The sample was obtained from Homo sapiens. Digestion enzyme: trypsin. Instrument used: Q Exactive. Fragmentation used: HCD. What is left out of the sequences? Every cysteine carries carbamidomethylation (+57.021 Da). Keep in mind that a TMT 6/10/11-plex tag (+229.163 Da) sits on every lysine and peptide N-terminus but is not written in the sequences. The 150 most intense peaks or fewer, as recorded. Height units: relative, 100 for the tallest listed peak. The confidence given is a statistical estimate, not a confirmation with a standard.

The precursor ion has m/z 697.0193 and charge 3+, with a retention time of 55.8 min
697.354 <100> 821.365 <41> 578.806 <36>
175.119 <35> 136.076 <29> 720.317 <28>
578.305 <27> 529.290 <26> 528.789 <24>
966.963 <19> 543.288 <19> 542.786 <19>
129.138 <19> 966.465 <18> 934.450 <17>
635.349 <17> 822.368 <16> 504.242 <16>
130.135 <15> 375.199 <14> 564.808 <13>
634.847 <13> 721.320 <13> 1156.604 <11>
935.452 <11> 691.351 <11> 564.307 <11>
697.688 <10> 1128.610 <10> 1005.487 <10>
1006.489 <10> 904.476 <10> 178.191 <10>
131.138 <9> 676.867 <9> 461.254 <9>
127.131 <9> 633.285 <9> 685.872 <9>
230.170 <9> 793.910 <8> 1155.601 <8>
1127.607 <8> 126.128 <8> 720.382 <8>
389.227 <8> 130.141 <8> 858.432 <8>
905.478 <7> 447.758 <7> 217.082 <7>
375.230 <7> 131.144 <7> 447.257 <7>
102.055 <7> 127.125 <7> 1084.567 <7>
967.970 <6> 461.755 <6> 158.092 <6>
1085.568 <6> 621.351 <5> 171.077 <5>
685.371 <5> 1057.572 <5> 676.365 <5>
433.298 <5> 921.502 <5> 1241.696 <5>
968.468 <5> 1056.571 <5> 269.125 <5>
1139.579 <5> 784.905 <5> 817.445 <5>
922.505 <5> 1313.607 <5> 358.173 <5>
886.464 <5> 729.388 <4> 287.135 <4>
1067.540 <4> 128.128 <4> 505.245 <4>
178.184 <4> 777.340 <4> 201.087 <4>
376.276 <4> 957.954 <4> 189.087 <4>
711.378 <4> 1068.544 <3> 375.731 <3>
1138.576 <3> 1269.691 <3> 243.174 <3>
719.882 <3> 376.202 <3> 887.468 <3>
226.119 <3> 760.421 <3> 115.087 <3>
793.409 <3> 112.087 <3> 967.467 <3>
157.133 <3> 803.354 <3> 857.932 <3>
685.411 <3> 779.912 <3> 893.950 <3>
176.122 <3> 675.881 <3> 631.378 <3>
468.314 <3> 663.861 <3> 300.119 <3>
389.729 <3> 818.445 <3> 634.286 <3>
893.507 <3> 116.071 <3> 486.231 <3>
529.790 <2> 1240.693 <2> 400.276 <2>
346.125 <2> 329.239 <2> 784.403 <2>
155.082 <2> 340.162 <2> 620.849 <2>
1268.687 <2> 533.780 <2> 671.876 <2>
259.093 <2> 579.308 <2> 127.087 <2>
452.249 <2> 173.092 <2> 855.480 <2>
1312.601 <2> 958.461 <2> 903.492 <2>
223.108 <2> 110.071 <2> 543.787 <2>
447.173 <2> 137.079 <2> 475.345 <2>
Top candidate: VRYEGSYALTSEEAER (confidence 99%)
Mods: only the fixed ones; Elemental formula: C87[13C]4H142N23[15N]O32; Share of listed intensity explained: 65%; Bonds covered: 12 of 15; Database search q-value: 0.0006; Source protein: Caveolae-associated protein 2 (CAVIN2, O95810); Residues: 393-408; Taxon: Homo sapiens; Observed mass: 2088.036 Da
Labelled peaks: 175.119 -> y1, 375.199 -> y3, 504.242 -> y4, 633.285 -> y5, 720.317 -> y6, 821.365 -> y7, 934.450 -> y8, 1005.487 -> y9, 1312.601 -> y12, 329.239 -> b1, 243.174 -> b2++, 389.227 -> b4++, 921.502 -> b6, 461.254 -> b6++, 1084.567 -> b7, 542.786 -> b7++, 1155.601 -> b8, 578.305 -> b8++, 1268.687 -> b9, 634.847 -> b9++, 685.371 -> b10++, 793.409 -> b12++, 857.932 -> b13++, 158.092 -> y1-NH3, 287.135 -> y2-NH3, 358.173 -> y3-NH3, 486.231 -> y4-H2O, 803.354 -> y7-H2O, 468.314 -> b2-NH3, 631.378 -> b3-NH3, 760.421 -> b4-NH3, 817.445 -> b5-NH3, 903.492 -> b6-H2O, 904.476 -> b6-NH3, 452.249 -> b6-H2O++, 1067.540 -> b7-NH3, 533.780 -> b7-H2O++, 1138.576 -> b8-NH3, 676.365 -> b10-H2O++, 719.882 -> b11-H2O++, 784.403 -> b12-H2O++, 893.507 -> a6, 1056.571 -> a7, 1127.607 -> a8, 1240.693 -> a9, 691.351 -> prec-NH3+++, 171.077 -> TS-H2O internal, 173.092 -> EA-CO internal, 189.087 -> TS internal, 201.087 -> EA internal, 217.082 -> SE internal, 259.093 -> EE internal, 346.125 -> SEE internal, 447.173 -> TSEE internal, 102.055 -> immonium E, 112.087 -> immonium R-NH3, 136.076 -> immonium Y, 230.170 -> whole tag, 126.128 -> reporter, 127.125 -> reporter, 127.131 -> reporter, 128.128 -> reporter, 129.138 -> reporter, 130.135 -> reporter, 130.141 -> reporter, 131.138 -> reporter, 131.144 -> reporter, 137.079 -> immonium Y M+1, 176.122 -> y1 M+1, 376.202 -> y3 M+1, 389.729 -> b4++ M+1, 461.755 -> b6++ M+1, 505.245 -> y4 M+1, 543.288 -> b7++ M+1, 543.787 -> b7++ M+2, 578.806 -> b8++ M+1, 579.308 -> b8++ M+2, 634.286 -> y5 M+1, 635.349 -> b9++ M+1, 685.872 -> b10++ M+1, 721.320 -> y6 M+1, 818.445 -> b5-NH3 M+1, 822.368 -> y7 M+1, 905.478 -> b6-NH3 M+1, 922.505 -> b6 M+1, 935.452 -> y8 M+1, 1006.489 -> y9 M+1, 1057.572 -> a7 M+1, 1068.544 -> b7-NH3 M+1, 1085.568 -> b7 M+1, 1128.610 -> a8 M+1, 1139.579 -> b8-NH3 M+1, 1156.604 -> b8 M+1, 1269.691 -> b9 M+1